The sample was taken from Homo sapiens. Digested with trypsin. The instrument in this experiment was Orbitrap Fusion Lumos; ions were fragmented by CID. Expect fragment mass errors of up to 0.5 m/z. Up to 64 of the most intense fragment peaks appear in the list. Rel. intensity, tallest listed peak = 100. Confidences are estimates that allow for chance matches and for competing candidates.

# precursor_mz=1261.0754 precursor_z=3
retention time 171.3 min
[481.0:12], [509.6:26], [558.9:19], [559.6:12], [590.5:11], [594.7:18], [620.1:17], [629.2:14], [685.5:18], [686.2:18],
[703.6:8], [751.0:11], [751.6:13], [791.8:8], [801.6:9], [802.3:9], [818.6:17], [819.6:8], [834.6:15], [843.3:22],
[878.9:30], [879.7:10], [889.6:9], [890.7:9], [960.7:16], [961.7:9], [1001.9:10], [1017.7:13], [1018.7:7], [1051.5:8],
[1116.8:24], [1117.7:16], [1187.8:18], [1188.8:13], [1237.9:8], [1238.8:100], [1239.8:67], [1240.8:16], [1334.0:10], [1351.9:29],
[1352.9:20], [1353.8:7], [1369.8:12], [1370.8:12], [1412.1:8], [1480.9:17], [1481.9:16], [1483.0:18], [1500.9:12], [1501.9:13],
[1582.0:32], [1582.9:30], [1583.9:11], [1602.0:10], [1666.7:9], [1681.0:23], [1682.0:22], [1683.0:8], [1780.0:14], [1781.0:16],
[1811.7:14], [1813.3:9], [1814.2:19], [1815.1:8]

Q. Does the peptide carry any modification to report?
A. Yes. To report: a TMTpro tag on the N-terminus, a TMTpro tag on K25 and a TMTpro tag on K28.

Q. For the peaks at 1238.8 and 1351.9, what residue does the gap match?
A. The residue matching the gap of 113.1 is leucine or isoleucine (L/I), residue mass 113.1.

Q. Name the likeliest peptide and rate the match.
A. (+304.21)-TALLDAAGVASLLTTAEVVVTEIPK(+304.21)EEK(+304.21) (high)

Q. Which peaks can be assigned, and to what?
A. b7^2 = 481.0 | b3 = 590.5 | y5^2 = 620.1 | b4-H2O = 685.5 | b4 = 703.6 | b14^2 = 801.6 | b5 = 818.6 | b5 iso1 = 819.6 | b6 = 889.6 | y10^2 = 890.7 | b7 = 960.7 | b7 iso1 = 961.7 | b18^2 = 1001.9 | b8 = 1017.7 | b8 iso1 = 1018.7 | b19^2 = 1051.5 | b9 = 1116.8 | b9 iso1 = 1117.7 | b10 = 1187.8 | b10 iso1 = 1188.8 | y5 = 1238.8 | y5 iso1 = 1239.8 | y6 = 1351.9 | y6 iso1 = 1352.9 | b12-H2O = 1369.8 | y7 = 1480.9 | y7 iso1 = 1481.9 | b13 = 1500.9 | b13 iso1 = 1501.9 | y8 = 1582.0 | y8 iso1 = 1582.9 | y9 = 1681.0 | y9 iso1 = 1682.0 | y10 = 1780.0 | y10 iso1 = 1781.0

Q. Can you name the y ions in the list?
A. y5, y6, y7, y8, y9 and y10.